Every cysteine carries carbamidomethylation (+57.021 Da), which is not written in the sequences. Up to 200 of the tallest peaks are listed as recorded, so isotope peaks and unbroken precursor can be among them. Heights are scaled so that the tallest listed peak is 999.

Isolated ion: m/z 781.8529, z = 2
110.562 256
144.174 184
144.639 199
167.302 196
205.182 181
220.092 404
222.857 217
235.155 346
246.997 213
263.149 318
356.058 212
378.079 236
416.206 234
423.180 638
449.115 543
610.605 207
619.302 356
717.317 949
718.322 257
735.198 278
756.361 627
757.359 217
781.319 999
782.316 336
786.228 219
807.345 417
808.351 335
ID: SSEVCPFCGKTYK - possible
Neutral mass: 1561.691 Da
Peaks accounted for: y6 756.361, y6 isotope 757.359, b7 807.345, b7 isotope 808.351

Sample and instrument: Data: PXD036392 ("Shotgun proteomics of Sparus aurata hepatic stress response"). Material from Sparus aurata was analysed. Experimental condition: material: liver; trial: net handling; time: 45 days. Enzyme used for proteolysis: trypsin. MS instrument: Q Exactive.